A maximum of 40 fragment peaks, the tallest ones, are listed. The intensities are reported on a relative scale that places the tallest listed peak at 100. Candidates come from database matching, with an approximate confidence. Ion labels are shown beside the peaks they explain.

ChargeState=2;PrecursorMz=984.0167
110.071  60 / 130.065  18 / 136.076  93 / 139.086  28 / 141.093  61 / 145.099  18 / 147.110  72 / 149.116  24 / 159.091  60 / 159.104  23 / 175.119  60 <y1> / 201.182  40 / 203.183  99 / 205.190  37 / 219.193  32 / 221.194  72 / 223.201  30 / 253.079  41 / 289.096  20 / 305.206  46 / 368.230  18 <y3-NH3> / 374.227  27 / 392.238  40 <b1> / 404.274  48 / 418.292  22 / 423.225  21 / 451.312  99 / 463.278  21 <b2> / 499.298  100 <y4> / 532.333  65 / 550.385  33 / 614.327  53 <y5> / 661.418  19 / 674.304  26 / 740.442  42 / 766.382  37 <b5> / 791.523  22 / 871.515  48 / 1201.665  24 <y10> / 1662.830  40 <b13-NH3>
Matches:
- [iTRAQ8plex]-SASTDLFVLDDNPIR, 85%
Modified residues: an iTRAQ 8-plex tag on the N-terminus | Formula: C79[13C]7H139N22[15N]O29 | Calculated monoisotopic mass: 1966.0314 Da | Precursor error: -6.4 ppm | Share of listed intensity explained: 23% | Bond coverage: 6 of 14 | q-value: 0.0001 | Observed mass: 1966.019 Da | Termini: one end was not made by the enzyme | Order not fixed by the main ion series: S3-D5, L6-D10, N12-I14

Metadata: Source organism: Penaeus vannamei. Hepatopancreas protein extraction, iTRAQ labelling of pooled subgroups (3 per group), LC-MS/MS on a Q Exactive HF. Conditions of this sample: material: hepatopancreas; treatment: white spot syndrome virus infection; time: 12 h post infection. Digestion of the proteins employed trypsin. Acquisition was done on Q Exactive HF.